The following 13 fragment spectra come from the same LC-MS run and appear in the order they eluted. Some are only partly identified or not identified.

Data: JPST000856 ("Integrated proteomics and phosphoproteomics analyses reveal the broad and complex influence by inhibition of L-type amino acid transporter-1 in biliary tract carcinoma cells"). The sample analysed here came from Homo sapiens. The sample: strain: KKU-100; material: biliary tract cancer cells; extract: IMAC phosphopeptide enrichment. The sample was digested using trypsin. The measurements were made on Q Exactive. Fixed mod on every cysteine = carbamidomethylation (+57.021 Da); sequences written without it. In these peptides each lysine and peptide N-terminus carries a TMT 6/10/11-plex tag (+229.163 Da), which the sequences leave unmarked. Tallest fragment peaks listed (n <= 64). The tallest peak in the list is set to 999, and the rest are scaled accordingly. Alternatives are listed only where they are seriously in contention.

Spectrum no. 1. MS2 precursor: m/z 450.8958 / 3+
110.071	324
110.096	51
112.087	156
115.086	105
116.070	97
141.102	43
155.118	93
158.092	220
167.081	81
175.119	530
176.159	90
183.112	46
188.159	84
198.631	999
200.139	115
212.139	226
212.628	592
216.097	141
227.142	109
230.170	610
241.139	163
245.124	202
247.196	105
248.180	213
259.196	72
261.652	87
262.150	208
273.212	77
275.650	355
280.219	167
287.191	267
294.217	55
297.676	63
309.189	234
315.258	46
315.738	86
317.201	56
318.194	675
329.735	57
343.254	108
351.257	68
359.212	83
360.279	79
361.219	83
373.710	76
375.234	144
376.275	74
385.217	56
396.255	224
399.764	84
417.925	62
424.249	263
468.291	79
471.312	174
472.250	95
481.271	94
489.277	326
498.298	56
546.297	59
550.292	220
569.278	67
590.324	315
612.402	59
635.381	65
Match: GHGS[+79.9663]LTNISR
Probability: 99%
Chemical formula: C50[13C]4H93N17[15N]O20P
Mass error: +0.0 ppm
Source protein: SLIT-ROBO Rho GTPase-activating protein 1 (SRGAP1, Q7Z6B7)
Residues whose order the peaks leave open: S4-L5
Assigned peaks: 110.071 (immonium H), 112.087 (immonium R-17), 158.092 (y1-17), 175.119 (y1), 212.628 (b2^2), 216.097 (TN internal), 230.170 (intact tag), 241.139 (b3^2), 245.124 (y2-17), 259.196 (a1), 262.150 (y2), 275.650 (b4-98^2), 287.191 (b1), 375.234 (y3), 396.255 (a2), 424.249 (b2), 472.250 (y4-17), 481.271 (b3), 489.277 (y4), 550.292 (b4-98), 590.324 (y5)

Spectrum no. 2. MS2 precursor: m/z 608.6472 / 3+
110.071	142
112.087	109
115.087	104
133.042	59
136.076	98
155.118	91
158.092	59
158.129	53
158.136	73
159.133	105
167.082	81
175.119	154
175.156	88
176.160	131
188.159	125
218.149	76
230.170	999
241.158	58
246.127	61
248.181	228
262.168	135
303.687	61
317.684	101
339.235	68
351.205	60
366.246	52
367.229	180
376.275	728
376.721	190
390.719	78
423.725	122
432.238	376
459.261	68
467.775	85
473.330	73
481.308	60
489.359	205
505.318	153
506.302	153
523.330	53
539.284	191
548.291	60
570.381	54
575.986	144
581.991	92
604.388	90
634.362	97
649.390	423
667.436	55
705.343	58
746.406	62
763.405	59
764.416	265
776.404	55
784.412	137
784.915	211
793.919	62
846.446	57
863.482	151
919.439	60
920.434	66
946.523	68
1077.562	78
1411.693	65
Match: HRQET[+79.9663]VDCLK
Probability: 99%
Chemical formula: C68[13C]8H129N20[15N]2O25PS
Mass error: +1.7 ppm
Residues whose order the peaks leave open: Q3-E4
Assigned peaks: 110.071 (immonium H), 112.087 (immonium R-17), 133.042 (immonium C(cam)), 230.170 (intact tag), 262.168 (b2^2), 317.684 (b3-17^2), 339.235 (a1), 367.229 (b1), 376.275 (y1), 390.719 (b4^2), 432.238 (b5-98^2), 489.359 (y2), 505.318 (b2-18), 506.302 (b2-17), 523.330 (b2), 539.284 (b7-98^2), 575.986 (prec-98^3), 634.362 (b3-17), 649.390 (y3), 746.406 (y4-18), 763.405 (b4-17), 764.416 (y4), 863.482 (y5), 946.523 (y6-98), 1077.562 (b7-98)

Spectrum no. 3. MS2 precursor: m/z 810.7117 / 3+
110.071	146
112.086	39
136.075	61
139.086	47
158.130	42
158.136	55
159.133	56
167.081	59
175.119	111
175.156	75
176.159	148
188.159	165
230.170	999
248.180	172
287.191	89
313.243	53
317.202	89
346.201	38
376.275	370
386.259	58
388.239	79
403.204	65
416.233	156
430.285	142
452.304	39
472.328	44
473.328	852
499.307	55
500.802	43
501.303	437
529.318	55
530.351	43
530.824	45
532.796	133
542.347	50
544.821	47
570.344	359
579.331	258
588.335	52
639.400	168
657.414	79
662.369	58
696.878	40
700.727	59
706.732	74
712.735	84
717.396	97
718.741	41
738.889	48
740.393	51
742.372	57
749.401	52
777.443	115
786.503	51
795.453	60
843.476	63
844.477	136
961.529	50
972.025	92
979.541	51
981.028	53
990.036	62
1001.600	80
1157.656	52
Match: GEIKDSS[+79.9663]PSSS[+79.9663]PS[+79.9663]PK
Probability: 40%
Alternative assignments: GEIKDSS[+79.9663]PSS[+79.9663]S[+79.9663]PSPK (confidence 15%); GEIKDSS[+79.9663]PSS[+79.9663]SPS[+79.9663]PK (confidence 15%); GEIKDSS[+79.9663]PS[+79.9663]SSPS[+79.9663]PK (confidence 10%); anything else (confidence 20%)
The fragments leave the site open.
Assigned peaks, assuming the first: 230.170 (intact tag), 287.191 (b1), 376.275 (y1), 388.239 (a2), 416.233 (b2), 473.328 (y2), 501.303 (b5^2), 529.318 (b3), 542.347 (y3-98), 544.821 (b6^2), 579.331 (b7-98^2), 639.400 (y4-98), 1001.600 (b5), 1157.656 (b7-98)

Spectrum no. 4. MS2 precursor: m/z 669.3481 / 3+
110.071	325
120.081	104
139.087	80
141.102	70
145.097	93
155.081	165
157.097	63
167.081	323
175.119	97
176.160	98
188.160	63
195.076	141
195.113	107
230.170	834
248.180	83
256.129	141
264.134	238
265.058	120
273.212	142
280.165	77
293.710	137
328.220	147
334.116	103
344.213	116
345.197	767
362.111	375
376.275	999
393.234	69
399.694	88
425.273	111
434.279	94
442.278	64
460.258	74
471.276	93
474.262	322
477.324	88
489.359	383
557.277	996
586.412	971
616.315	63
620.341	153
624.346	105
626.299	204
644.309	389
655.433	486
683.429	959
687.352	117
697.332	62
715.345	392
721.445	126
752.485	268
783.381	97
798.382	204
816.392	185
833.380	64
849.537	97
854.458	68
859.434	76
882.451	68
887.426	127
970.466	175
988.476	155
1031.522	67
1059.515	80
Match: DPN[+0.9840]SAT[+79.9663]ATAPPSPLK
Probability: 55%
Alternative assignments: anything else (confidence 45%)
Assigned peaks: 195.113 (PP internal), 230.170 (intact tag), 293.710 (y3^2), 328.220 (y4-18^2), 345.197 (b1), 376.275 (y1), 425.273 (y6-18^2), 434.279 (y6^2), 489.359 (y2), 557.277 (b3), 586.412 (y3), 616.315 (a4), 626.299 (b4-18), 644.309 (b4), 655.433 (y4-18), 687.352 (a5), 697.332 (b5-18), 715.345 (b5), 752.485 (y5-18), 798.382 (b6-98), 849.537 (y6-18), 970.466 (b8-98)

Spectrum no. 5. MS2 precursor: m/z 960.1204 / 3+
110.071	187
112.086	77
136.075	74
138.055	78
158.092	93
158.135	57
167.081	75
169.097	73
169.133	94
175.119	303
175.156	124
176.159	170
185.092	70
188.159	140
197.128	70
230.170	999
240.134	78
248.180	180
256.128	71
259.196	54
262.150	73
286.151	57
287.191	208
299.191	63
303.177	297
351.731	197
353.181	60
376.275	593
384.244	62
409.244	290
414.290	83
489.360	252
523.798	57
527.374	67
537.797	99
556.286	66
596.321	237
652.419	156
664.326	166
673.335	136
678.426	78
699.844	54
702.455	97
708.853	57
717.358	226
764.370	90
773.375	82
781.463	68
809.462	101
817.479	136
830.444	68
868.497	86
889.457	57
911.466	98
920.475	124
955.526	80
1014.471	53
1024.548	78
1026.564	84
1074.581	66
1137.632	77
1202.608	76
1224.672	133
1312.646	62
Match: KDN[+0.9840]QES[+79.9663]SDAELS[+79.9663]SSEYIK
Probability: 90%
Chemical formula: C107[13C]12H193N24[15N]3O50P2
Mass error: +7.5 ppm
Source protein: Chromosome alignment-maintaining phosphoprotein 1 (CHAMP1, Q96JM3)
Residues whose order the peaks leave open: K1-D2, Q4-E5, S6-S12
Assigned peaks: 136.075 (immonium Y), 230.170 (intact tag), 351.731 (b2^2), 376.275 (y1), 409.244 (b3^2), 489.360 (y2), 537.797 (b5^2), 652.419 (y3), 673.335 (b8-98^2), 702.455 (b2), 708.853 (b9-98^2), 773.375 (b10-98^2), 781.463 (y4), 817.479 (b3), 868.497 (y5), 955.526 (y6), 1024.548 (y7-98), 1074.581 (b5), 1137.632 (y8-98)

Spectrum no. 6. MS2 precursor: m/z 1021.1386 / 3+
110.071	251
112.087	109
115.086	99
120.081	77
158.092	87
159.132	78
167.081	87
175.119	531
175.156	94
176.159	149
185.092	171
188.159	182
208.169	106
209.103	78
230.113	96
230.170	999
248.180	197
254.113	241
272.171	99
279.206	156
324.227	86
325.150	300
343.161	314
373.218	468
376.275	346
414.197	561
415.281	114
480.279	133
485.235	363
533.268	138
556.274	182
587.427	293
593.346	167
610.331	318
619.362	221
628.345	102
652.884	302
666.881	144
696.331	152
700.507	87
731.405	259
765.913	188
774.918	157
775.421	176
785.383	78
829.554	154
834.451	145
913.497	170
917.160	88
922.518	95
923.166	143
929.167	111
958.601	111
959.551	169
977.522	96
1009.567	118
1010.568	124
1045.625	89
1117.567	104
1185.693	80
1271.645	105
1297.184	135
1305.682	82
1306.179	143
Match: KLEESAS[+79.9663]FESLS[+79.9663]PSSRPAS[+79.9663]PTR
Probability: 30%
Alternative assignments: KLEESAS[+79.9663]FESLSPS[+79.9663]SRPAS[+79.9663]PTR (confidence 20%); KLEESAS[+79.9663]FESLSPSS[+79.9663]RPAS[+79.9663]PTR (confidence 20%); KLEESAS[+79.9663]FESLS[+79.9663]PSS[+79.9663]RPASPTR (confidence 5%); anything else (confidence 25%)
The fragments leave the site open.
Assigned peaks, assuming the first: 112.087 (immonium R-17), 120.081 (immonium F), 158.092 (y1-17), 175.119 (y1), 230.170 (intact tag), 373.218 (y3), 415.281 (b3^2), 587.427 (b1), 593.346 (b7-98^2), 610.331 (y6-98), 666.881 (b8-98^2), 700.507 (b2), 731.405 (b9-98^2), 774.918 (b10-98^2), 775.421 (b10-98^2 13C), 829.554 (b3), 958.601 (b4), 1045.625 (b5), 1185.693 (b7-98)

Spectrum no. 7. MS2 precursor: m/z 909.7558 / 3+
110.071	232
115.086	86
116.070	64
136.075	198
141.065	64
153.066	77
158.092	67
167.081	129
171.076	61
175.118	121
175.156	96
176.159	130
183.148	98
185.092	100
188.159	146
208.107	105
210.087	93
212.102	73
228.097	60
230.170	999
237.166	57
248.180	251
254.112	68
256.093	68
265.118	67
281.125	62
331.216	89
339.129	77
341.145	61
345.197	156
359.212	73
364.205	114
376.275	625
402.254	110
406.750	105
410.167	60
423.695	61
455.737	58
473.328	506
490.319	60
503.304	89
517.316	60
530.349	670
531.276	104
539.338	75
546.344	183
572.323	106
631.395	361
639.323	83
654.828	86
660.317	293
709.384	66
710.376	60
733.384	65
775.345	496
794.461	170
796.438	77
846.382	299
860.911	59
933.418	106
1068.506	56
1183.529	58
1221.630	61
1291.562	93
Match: DWEN[+0.9840]ASTTSSVAS[+79.9663]GTEYTGPK
Probability: 90%
Chemical formula: C108[13C]8H178N25[15N]2O46P
Mass error: +3.3 ppm
Source protein: Calmodulin-regulated spectrin-associated protein 2 (CAMSAP2, Q08AD1)
Residues whose order the peaks leave open: T7-E16
Assigned peaks: 136.075 (immonium Y), 230.170 (intact tag), 237.166 (y2^2), 265.118 (YT internal), 345.197 (b1), 376.275 (y1), 473.328 (y2), 530.349 (y3), 531.276 (b2), 631.395 (y4), 660.317 (b3), 775.345 (b4), 794.461 (y5), 846.382 (b5), 933.418 (b6), 1221.630 (y10-98), 1291.562 (b10-18)

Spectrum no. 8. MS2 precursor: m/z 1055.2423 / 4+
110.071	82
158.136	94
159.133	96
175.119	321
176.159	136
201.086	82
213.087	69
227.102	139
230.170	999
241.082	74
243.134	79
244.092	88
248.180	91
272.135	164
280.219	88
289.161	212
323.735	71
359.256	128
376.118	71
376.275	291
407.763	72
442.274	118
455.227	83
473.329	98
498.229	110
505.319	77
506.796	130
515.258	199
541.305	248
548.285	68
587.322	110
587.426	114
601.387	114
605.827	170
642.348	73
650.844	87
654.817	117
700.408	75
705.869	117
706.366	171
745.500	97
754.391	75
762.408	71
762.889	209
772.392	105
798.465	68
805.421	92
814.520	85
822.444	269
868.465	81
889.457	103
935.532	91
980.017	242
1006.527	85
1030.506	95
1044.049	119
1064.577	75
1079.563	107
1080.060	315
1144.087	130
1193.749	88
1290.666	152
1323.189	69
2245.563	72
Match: KSAS[+79.9663]S[+79.9663]ES[+79.9663]EAENLEAQPQSTVRPEEIPPIPENR
Probability: 85%
Alternative assignments: KS[+79.9663]ASS[+79.9663]ES[+79.9663]EAENLEAQPQSTVRPEEIPPIPENR (confidence 5%)
The fragments leave the site open.
Chemical formula: C163[13C]8H282N45[15N]2O70P3
Mass error: +0.6 ppm
Source protein: Peptidyl-prolyl cis-trans isomerase G (PPIG, Q13427)
Residues whose order the peaks leave open: S2-A3, S4-L12, P16-R21, P22-E23, P26-I28, P29-E30
Assigned peaks, assuming the first: 175.119 (y1), 230.170 (intact tag), 272.135 (y2-17), 289.161 (y2), 407.763 (b4-98^2), 498.229 (y4-17), 515.258 (y4), 587.426 (b1), 745.500 (b3), 805.421 (y7-17), 814.520 (b4-98), 822.444 (y7), 935.532 (y8), 980.017 (y17^2), 1044.049 (y18^2), 1064.577 (y9), 1079.563 (y19^2), 1144.087 (y20^2), 1290.666 (y11)

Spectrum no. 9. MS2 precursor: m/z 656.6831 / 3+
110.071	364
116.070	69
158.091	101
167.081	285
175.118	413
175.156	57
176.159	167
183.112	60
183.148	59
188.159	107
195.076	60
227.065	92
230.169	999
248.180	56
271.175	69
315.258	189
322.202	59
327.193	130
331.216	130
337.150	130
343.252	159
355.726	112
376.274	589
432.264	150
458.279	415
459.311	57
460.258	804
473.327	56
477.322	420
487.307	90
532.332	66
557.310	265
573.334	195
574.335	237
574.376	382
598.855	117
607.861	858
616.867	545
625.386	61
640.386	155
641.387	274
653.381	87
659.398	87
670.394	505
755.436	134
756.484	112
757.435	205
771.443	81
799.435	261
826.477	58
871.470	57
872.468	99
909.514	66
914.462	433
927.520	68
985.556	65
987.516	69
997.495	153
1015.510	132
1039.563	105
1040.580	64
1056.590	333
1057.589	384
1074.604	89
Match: TEPLEDTVLS[+79.9663]PTK
Probability: 99%
Chemical formula: C78[13C]8H145N16[15N]2O31P
Mass error: +0.2 ppm
Source protein: DNA-directed RNA polymerase I subunit RPA34 (POLR1G, O15446)
Residues whose order the peaks leave open: V8-S10
Assigned peaks: 230.169 (intact tag), 322.202 (y4-98^2), 331.216 (b1), 376.274 (y1), 432.264 (a2), 459.311 (y2-18), 460.258 (b2), 477.322 (y2), 557.310 (b3), 574.376 (y3), 670.394 (b4), 756.484 (y5-98), 771.443 (a5), 799.435 (b5), 914.462 (b6), 987.516 (a7), 997.495 (b7-18), 1015.510 (b7)

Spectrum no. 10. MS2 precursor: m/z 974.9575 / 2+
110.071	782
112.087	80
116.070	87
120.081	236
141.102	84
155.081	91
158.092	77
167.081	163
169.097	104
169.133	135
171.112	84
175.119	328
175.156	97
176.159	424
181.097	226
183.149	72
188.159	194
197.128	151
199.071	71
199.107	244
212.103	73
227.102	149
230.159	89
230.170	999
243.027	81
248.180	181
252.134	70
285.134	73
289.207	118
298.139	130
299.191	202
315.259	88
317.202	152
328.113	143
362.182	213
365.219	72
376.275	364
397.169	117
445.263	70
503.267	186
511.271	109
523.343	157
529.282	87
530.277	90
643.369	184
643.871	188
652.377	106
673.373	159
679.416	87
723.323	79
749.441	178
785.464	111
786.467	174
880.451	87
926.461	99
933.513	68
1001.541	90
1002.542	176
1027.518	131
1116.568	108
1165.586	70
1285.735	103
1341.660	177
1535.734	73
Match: SPN[+0.9840]S[+79.9663]HDSEPWTLLR
Probability: 55%
Alternative assignments: S[+79.9663]PNSHDSEPWTLLR as its M+1 isotope (confidence 15%); SPNS[+79.9663]HDSEPWTLLR as its M+1 isotope (confidence 5%); anything else (confidence 25%)
Assigned peaks, assuming the first: 110.071 (immonium H), 112.087 (immonium R-17), 158.092 (y1-17), 175.119 (y1), 230.170 (intact tag), 289.207 (a1), 317.202 (b1), 511.271 (b3-18), 529.282 (b3), 785.464 (y6), 1001.541 (y8), 1116.568 (y9)

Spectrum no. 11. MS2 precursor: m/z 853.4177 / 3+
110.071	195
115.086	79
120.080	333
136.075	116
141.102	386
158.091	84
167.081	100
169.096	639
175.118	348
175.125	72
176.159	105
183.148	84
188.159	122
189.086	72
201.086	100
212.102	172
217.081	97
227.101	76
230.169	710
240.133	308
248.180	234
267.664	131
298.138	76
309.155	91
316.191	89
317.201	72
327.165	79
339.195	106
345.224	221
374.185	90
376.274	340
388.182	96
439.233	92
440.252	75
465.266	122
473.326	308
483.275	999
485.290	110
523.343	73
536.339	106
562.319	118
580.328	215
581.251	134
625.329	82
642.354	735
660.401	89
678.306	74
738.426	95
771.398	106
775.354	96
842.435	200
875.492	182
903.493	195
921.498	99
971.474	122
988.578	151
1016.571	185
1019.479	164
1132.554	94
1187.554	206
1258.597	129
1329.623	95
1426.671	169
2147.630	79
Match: PSS[+79.9663]PPPFLPAASEEAEPAEGLR
Probability: 75%
Alternative assignments: PS[+79.9663]SPPPFLPAASEEAEPAEGLR (confidence 25%)
The fragments leave the site open.
Source protein: Taperin (TPRN, Q4KMQ1)
Assigned peaks, assuming the first: 120.080 (immonium F), 141.102 (PA-28 internal), 158.091 (y1-17), 169.096 (PA internal), 175.118 (y1), 189.086 (SE-28 internal), 201.086 (EA internal), 217.081 (SE internal), 227.101 (EP internal), 230.169 (intact tag), 240.133 (PAA internal), 298.138 (AEP internal), 327.165 (PAAS internal), 345.224 (y3), 439.233 (PPPF internal), 483.275 (b3-98), 580.328 (b4-98), 581.251 (b3), 625.329 (y6-17), 642.354 (y6), 678.306 (b4), 771.398 (y7), 775.354 (b5), 842.435 (y8), 921.498 (b7-98), 971.474 (y9), 1019.479 (b7), 1132.554 (b8), 1187.554 (y11), 1258.597 (y12), 1329.623 (y13), 1426.671 (y14)

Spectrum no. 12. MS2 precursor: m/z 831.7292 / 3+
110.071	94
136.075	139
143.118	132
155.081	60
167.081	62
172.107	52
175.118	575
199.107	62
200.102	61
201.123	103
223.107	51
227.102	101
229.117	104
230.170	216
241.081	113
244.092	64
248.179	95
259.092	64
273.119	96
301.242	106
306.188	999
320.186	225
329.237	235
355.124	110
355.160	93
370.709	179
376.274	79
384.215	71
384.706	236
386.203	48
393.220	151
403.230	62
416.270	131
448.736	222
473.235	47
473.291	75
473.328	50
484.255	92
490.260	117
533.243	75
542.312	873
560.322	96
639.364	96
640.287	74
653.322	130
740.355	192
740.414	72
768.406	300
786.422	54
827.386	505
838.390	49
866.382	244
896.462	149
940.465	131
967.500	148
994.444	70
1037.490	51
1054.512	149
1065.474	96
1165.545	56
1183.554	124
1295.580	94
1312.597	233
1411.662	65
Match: SPQPESFKT[+79.9663]S[+79.9663]RS[+79.9663]SK
Probability: 10%
Alternative assignments: SPQPES[+79.9663]FKTS[+79.9663]RS[+79.9663]SK (confidence 5%); SPQPESFKTS[+79.9663]RS[+79.9663]S[+79.9663]K (confidence 5%); SPQPES[+79.9663]FKT[+79.9663]S[+79.9663]RSSK (confidence 5%); anything else (confidence 75%)
The fragments leave the site open.
Assigned peaks, assuming the first: 230.170 (intact tag), 376.274 (y1), 542.312 (b3), 639.364 (b4), 740.414 (a5), 768.406 (b5)

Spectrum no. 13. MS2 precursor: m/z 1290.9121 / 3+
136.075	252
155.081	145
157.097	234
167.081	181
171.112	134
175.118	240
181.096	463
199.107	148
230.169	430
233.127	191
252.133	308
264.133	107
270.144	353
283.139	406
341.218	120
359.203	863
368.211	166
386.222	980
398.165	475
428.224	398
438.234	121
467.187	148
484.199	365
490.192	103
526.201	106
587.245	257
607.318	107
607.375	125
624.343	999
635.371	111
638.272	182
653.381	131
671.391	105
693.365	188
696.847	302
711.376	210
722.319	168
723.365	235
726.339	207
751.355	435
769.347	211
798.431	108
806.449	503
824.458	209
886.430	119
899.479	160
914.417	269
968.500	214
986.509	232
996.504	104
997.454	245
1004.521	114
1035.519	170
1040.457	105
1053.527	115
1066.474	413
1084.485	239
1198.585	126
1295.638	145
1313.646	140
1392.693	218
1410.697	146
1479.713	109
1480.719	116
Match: SS[+79.9663]PGLYTSPGQDSLQPTAVS[+79.9663]PPYGGDISPVS[+79.9663]PSR
Probability: 45%
Alternative assignments: SS[+79.9663]PGLYTSPGQDS[+79.9663]LQPTAVSPPYGGDISPVS[+79.9663]PSR (confidence 15%); SS[+79.9663]PGLYTS[+79.9663]PGQDSLQPTAVSPPYGGDISPVS[+79.9663]PSR (confidence 10%); SS[+79.9663]PGLYT[+79.9663]SPGQDSLQPTAVSPPYGGDISPVS[+79.9663]PSR (confidence 10%); anything else (confidence 20%)
The fragments leave the site open.
Assigned peaks, assuming the first: 136.075 (immonium Y), 155.081 (PG internal), 171.112 (GL internal), 175.118 (y1), 181.096 (PT-18 internal), 199.107 (PT internal), 230.169 (intact tag), 252.133 (PTA-18 internal), 270.144 (PTA internal), 283.139 (PGQ internal), 359.203 (y3), 386.222 (b2-98), 398.165 (PGQD internal), 428.224 (y4-98), 484.199 (b2), 490.192 (PYGGD internal), 526.201 (y4), 587.245 (PPYGGD internal), 624.343 (y6-98), 638.272 (b4), 653.381 (b5-98), 711.376 (y7-98), 722.319 (y6), 723.365 (a5), 751.355 (b5), 824.458 (y8-98), 914.417 (b6), 996.504 (y10-98), 997.454 (b7-18), 1004.521 (b8-98), 1053.527 (y11-98), 1084.485 (b8-18), 1313.646 (y13-98), 1410.697 (y14-98)